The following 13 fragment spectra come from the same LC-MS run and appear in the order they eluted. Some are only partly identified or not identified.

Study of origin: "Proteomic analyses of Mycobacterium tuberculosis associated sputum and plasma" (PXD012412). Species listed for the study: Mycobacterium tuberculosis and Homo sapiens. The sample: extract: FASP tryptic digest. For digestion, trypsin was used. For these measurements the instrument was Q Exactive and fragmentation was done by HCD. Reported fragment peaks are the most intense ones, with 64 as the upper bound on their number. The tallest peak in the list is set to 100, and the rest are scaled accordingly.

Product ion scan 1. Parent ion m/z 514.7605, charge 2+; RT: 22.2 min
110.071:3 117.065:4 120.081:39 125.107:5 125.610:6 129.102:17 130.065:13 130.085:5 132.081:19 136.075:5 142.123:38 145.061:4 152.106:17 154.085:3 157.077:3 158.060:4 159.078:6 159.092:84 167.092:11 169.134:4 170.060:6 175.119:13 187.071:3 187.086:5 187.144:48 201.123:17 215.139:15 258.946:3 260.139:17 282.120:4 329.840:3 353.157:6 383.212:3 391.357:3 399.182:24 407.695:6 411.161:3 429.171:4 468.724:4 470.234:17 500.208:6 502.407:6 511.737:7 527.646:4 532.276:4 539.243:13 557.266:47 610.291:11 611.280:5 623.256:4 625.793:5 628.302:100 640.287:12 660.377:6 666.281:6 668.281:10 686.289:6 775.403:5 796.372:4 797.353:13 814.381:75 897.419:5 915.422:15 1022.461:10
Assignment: LTWASH(+57.02)EK
Certainty: 55%
Alternative assignments: LTWASHE(+57.02)K (confidence 20%)
Annotated peaks for the leading candidate: y5 at 628.30, W immonium at 159.09, y6 at 814.38, a2 at 187.14, y4 at 557.27, y6-NH3^2+ at 399.18, y1-H2O at 129.10, y3 at 470.23, y7 at 915.42, b2 at 215.14, y6-NH3 at 797.35, y5-H2O at 610.29, internal ASH(+57.02) at 353.16, y6^2+ at 407.70, internal AS at 159.08, y7-H2O at 897.42, y1-NH3 at 130.09, y5-NH3 at 611.28, y6-H2O at 796.37, internal SH(+57.02) at 282.12, H immonium at 110.07, internal SH(+57.02)E at 411.16

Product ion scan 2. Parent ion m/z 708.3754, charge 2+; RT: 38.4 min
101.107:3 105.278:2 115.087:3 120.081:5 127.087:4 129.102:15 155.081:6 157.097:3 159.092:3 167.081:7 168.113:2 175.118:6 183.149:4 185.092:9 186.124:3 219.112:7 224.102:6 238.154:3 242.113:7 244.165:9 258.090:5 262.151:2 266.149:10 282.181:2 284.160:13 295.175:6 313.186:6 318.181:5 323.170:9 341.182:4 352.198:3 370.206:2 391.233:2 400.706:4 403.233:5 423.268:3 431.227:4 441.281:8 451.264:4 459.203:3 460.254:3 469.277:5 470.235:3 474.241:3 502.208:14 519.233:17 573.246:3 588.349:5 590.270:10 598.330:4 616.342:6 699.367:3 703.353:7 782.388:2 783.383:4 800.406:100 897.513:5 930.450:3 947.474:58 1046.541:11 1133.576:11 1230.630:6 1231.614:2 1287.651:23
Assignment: KGPSVFPLAPC(+57.02)SR
Certainty: 99%
Formula: C63H102N18O17S | Matched intensity: 82% | Cleavage: one end was not made by the enzyme
Annotated peaks: y7 at 800.41, y8 at 947.47, y12 at 1287.65, y4 at 519.23, y4-NH3 at 502.21, internal PSV at 284.16, y9 at 1046.54, y10 at 1133.58, b3-NH3 at 266.15, y5 at 590.27, internal PS at 185.09, a5 at 441.28, y6 at 703.35, internal PS-H2O at 167.08, internal GPS at 242.11, internal GPS-H2O at 224.10, b6 at 616.34, y1 at 175.12, y11 at 1230.63, internal GP at 155.08, a6 at 588.35, b5 at 469.28, b9 at 897.51, F immonium at 120.08, internal PC(+57.02) at 258.09, b5-H2O at 451.26, y7-NH3 at 783.38, internal GPSV at 341.18, internal PSVF at 431.23, b6-H2O at 598.33, y7^2+ at 400.71, internal GP-CO at 127.09, y5-NH3 at 573.25, b4-H2O at 352.20, a1 at 101.11, b2 at 186.12, parent-H2O^2+ at 699.37, y8-NH3 at 930.45, internal PS-CO at 157.10, y8^2+ at 474.24, y2 at 262.15, internal PLA at 282.18, b2-H2O at 168.11, y7-H2O at 782.39, b4 at 370.21

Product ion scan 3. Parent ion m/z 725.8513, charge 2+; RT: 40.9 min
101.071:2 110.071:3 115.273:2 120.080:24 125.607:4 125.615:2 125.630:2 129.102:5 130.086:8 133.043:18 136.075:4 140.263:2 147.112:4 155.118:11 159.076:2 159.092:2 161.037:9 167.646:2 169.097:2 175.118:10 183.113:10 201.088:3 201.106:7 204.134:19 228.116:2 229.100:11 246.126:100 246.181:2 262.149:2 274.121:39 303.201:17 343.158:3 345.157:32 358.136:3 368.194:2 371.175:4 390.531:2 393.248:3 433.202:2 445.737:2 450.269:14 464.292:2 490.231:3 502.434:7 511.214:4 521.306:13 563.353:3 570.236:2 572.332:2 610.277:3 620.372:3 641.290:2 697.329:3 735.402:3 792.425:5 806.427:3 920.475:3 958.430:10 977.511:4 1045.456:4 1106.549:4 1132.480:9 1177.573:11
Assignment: C(+57.02)LAENAGD(+57.02)VAFVK
Certainty: 40%
Alternative assignments: C(+57.02)LAE(+57.02)NAGDVAFVK (confidence 10%)
Annotated peaks for the leading candidate: a2 at 246.13, b2 at 274.12, b3 at 345.16, F immonium at 120.08, a1 at 133.04, y11 at 1177.57, y1-NH3 at 130.09, y1-H2O at 129.10, y7 at 792.43, y1 at 147.11, y10 at 1106.55, y9 at 977.51, internal AE at 201.09, y6 at 735.40, internal D(+57.02)VA at 343.16, y3 at 393.25, internal D(+57.02)VAF at 490.23, y5 at 563.35, y2 at 246.18, y4 at 464.29, b5-H2O at 570.24

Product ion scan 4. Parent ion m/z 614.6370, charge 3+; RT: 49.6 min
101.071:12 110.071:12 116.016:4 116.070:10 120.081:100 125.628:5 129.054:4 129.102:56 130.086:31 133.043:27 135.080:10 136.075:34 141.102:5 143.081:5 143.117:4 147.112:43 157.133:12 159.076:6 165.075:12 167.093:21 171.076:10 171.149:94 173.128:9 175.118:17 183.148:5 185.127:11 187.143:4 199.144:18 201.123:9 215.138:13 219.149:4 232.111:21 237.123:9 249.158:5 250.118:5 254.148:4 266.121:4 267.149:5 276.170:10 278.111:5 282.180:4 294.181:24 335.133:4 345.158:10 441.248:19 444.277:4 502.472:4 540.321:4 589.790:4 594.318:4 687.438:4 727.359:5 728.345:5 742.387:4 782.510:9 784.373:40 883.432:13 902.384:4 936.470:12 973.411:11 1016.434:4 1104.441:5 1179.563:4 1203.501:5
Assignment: VVSTNYNQH(+57.02)AMVFFK
Certainty: 90%
Formula: C84H124N22O23S | Matched intensity: 56%
Annotated peaks: F immonium at 120.08, a2 at 171.15, y1-H2O at 129.10, y1 at 147.11, Y immonium at 136.08, y1-NH3 at 130.09, y2 at 294.18, y3 at 441.25, b2 at 199.14, y7 at 936.47, Q immonium at 101.07, H immonium at 110.07, y2-H2O at 276.17, internal NY-CO at 250.12, internal NY at 278.11, y11^2+ at 728.35, y6 at 742.39, y4 at 540.32, y9^2+ at 589.79

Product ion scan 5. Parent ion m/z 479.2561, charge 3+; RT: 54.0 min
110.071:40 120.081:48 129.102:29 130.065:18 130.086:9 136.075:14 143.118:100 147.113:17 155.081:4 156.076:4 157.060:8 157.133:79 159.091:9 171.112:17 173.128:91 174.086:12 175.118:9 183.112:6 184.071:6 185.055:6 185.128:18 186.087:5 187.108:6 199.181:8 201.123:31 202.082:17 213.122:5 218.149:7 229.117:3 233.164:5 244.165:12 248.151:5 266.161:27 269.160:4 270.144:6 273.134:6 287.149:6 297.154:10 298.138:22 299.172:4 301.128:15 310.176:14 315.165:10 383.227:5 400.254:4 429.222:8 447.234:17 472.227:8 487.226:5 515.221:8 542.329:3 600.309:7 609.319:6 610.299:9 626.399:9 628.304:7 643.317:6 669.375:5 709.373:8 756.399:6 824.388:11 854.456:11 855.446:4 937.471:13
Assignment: ALNSIIDVYHKY
Certainty: 98%
Formula: C67H102N16O19 | Matched intensity: 28% | Cleavage: one end was not made by the enzyme
Annotated peaks: a2 at 157.13, H immonium at 110.07, b2 at 185.13, y3 at 447.23, Y immonium at 136.08, y2 at 310.18, y7 at 937.47, y6 at 824.39, internal LNS at 315.17, internal LNS-H2O at 297.15, y4 at 610.30, y3-H2O at 429.22, y5 at 709.37, internal DVYH at 515.22, b3 at 299.17

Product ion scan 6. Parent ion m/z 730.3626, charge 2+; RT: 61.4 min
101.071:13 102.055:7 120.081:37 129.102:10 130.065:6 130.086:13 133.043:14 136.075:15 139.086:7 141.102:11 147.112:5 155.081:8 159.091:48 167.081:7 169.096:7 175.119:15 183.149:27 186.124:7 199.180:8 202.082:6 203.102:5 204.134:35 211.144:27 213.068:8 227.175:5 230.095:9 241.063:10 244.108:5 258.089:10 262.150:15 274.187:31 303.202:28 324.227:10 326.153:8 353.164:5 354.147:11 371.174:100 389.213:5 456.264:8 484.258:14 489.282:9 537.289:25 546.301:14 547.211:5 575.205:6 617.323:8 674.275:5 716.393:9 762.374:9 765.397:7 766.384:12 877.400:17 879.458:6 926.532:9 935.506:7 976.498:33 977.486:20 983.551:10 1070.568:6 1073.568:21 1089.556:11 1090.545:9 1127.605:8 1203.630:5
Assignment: unassigned

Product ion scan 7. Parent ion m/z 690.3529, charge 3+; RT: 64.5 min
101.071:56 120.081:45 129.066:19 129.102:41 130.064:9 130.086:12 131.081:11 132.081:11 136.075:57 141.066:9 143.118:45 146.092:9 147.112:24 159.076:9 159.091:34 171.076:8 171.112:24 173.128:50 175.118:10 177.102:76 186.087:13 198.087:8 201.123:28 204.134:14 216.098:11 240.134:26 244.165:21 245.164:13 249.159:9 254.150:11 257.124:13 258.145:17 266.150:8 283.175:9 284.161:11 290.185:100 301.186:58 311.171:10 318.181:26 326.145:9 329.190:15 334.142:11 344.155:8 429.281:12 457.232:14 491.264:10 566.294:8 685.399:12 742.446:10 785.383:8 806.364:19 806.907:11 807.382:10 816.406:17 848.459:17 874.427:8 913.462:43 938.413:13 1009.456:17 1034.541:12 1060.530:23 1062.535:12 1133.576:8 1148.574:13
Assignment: (+57.02)-ASQGISSYLAWYQQKPGK
Certainty: 55%
Annotated peaks: y3 at 301.19, Y immonium at 136.08, a1 at 101.07, y1-H2O at 129.10, W immonium at 159.09, internal GIS-H2O at 240.13, y1 at 147.11, b1 at 129.07, internal GIS at 258.15, y7 at 848.46, y2 at 204.13, y4 at 429.28, y8 at 1034.54, y6 at 685.40, y1-NH3 at 130.09, b2 at 216.10, y3-NH3 at 284.16, b3-H2O at 326.15, y3-H2O at 283.18, b3 at 344.16, b2-H2O at 198.09

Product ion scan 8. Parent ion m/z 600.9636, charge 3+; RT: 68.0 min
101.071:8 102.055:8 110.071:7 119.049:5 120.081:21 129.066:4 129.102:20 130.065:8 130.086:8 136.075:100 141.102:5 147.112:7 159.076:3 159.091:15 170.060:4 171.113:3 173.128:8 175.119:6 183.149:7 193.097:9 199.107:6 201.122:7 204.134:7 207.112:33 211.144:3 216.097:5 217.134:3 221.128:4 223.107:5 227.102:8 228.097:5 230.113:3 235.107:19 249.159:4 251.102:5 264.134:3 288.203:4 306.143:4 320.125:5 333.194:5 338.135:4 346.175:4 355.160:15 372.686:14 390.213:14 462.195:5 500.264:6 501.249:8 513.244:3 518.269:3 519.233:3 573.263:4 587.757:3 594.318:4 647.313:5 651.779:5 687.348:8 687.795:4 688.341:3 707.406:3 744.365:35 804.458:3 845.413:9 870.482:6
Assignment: unassigned

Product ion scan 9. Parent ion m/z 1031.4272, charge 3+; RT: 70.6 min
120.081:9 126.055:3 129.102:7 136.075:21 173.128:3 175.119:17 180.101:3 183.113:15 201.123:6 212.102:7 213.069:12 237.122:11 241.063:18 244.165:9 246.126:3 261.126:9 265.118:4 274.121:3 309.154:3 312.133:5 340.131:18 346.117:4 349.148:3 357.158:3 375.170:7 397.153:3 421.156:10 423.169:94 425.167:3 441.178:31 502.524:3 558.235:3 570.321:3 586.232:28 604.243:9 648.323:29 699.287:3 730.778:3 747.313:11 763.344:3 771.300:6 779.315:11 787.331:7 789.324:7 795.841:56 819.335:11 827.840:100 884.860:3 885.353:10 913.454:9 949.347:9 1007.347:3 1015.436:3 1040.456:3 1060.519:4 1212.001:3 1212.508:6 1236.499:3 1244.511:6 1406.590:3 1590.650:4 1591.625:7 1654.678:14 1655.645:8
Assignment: C(+57.02)PVTYGQC(+57.02)LMLN(+0.98)PPNFC(+57.02)EM(+15.99)DGQC(+57.02)KR
Certainty: 80%
Annotated peaks: y13^2+ at 827.84, y13-CH4SO^2+ at 795.84, y5 at 648.32, Y immonium at 136.08, y1 at 175.12, y13 at 1654.68, y12^2+ at 779.32, y13-NH3^2+ at 819.34, y12-CH4SO^2+ at 747.31, y14^2+ at 885.35, F immonium at 120.08, b8-NH3 at 949.35, b7-NH3 at 789.32, internal GQC(+57.02) at 346.12, y6 at 763.34, b3 at 357.16, internal PPN at 309.15, internal YGQ at 349.15

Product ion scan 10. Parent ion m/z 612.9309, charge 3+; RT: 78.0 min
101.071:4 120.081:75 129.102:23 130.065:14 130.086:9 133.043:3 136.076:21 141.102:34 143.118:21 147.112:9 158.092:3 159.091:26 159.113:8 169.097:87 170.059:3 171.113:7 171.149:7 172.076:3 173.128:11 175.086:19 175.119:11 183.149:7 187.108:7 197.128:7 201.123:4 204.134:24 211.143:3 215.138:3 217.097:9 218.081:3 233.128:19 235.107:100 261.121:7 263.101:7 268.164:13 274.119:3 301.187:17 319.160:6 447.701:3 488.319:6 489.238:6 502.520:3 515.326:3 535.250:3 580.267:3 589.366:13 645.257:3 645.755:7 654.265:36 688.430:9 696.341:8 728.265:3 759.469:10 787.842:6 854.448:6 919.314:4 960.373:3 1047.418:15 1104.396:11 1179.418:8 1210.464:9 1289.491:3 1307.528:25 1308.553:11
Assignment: DFPAVPYSGWDFNDGK and a sodium ion in place of a proton (+21.982 Da), position not fixed by the fragments
Certainty: 90%
Annotated peaks: a2 at 235.11, internal PA at 169.10, F immonium at 120.08, y11^2+ at 654.27, internal PA-CO at 141.10, W immonium at 159.09, y11 at 1307.53, y2 at 204.13, y1-H2O at 129.10, internal AV-CO at 143.12, Y immonium at 136.08, internal PY-CO at 233.13, y9 at 1047.42, internal PAV at 268.16, y1 at 147.11, y10 at 1210.46, y1-NH3 at 130.09, internal VP at 197.13, b2 at 263.10, internal AV at 171.11, y11-NH3^2+ at 645.76, internal PY at 261.12, y2-NH3 at 187.11, y3 at 319.16, y14^2+ at 787.84, y11-H2O^2+ at 645.26, y5 at 580.27, y8 at 960.37, internal PYSGWD(+21.98) at 728.27

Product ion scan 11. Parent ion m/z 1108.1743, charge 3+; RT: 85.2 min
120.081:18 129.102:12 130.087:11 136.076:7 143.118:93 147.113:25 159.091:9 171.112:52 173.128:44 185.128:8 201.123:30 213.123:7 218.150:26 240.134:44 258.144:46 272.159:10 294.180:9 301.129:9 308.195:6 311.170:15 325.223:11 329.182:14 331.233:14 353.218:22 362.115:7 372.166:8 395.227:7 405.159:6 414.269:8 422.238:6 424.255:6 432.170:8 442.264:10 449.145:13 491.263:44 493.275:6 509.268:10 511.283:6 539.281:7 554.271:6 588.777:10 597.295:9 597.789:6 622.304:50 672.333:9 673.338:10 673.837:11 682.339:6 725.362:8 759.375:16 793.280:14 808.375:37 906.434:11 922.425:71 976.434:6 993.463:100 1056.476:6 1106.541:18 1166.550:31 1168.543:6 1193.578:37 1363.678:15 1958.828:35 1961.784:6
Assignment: GISLANWMC(+57.02)LAKWESGYN(+0.98)TRATNYNAGDR with an M+2 precursor
Certainty: 15%
Alternative assignments: GISLANWMC(+57.02)LAKWESGYNTRATN(+0.98)YNAGDR with an M+2 precursor (confidence 15%); GISLANWMC(+57.02)LAKWESGYNTRATNYN(+0.98)AGDR with an M+2 precursor (confidence 15%); GISLAN(+0.98)WMC(+57.02)LAKWESGYNTRATNYNAGDR with an M+2 precursor (confidence 10%)
Annotated peaks for the leading candidate: a2 at 143.12, b2 at 171.11, b3 at 258.14, b3-H2O at 240.13, y17-NH3 at 1958.83, b4-H2O at 353.22, b12^2+ isotope at 673.84, b12^2+ at 673.34, internal SLA at 272.16, b5 at 442.26, W immonium at 159.09, b7-NH3 at 725.36, a5 at 414.27, internal NWM at 432.17, internal ANW at 372.17, b6-NH3 at 539.28, Y immonium at 136.08, b5-H2O at 424.26

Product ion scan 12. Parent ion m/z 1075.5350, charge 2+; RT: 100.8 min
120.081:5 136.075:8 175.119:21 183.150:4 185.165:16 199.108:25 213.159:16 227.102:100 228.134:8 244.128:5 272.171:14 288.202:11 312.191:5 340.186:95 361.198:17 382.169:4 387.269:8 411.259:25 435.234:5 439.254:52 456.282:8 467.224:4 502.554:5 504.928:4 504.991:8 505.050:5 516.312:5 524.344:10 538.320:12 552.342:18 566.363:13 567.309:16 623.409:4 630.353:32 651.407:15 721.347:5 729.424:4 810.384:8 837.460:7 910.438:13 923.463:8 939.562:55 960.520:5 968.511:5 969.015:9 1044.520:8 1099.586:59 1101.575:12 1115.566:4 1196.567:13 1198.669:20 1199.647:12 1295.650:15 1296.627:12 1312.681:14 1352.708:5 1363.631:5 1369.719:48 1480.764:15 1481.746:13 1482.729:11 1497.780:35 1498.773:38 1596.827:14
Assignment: INC(+57.02)QGKTYLFKGSQYWR with an M+1 precursor
Certainty: 30%
Alternative assignments: DPGRRPHPDQGRTHDRPR (confidence 5%)
Annotated peaks for the leading candidate: b13 isotope at 1498.77, b13 at 1497.78, y1 at 175.12, y2 at 361.20, b2 at 228.13, Y immonium at 136.08, F immonium at 120.08, y5-H2O at 721.35

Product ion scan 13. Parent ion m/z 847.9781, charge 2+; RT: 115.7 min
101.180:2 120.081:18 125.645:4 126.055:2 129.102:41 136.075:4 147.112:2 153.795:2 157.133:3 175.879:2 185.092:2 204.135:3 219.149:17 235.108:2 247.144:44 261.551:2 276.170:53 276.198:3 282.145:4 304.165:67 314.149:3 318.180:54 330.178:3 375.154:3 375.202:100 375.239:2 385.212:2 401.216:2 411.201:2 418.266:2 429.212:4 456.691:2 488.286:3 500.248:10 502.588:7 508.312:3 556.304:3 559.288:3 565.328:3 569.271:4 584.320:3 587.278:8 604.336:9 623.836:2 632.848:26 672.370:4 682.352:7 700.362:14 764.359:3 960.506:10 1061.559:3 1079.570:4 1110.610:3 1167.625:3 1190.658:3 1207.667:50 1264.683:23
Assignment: (+57.02)-VFAIPPSFASIFLTK
Certainty: 35%
Annotated peaks: b3 at 375.20, b2 at 304.17, a2 at 276.17, y11 at 1207.67, a1 at 129.10, F immonium at 120.08, internal PPSFA at 500.25, y11^2+ at 604.34, internal PPSFAS at 587.28, internal PPS at 282.15, internal PPSF at 429.21, y10 at 1110.61, y4 at 508.31, b4 at 488.29, y1 at 147.11, internal SF at 235.11, internal PS at 185.09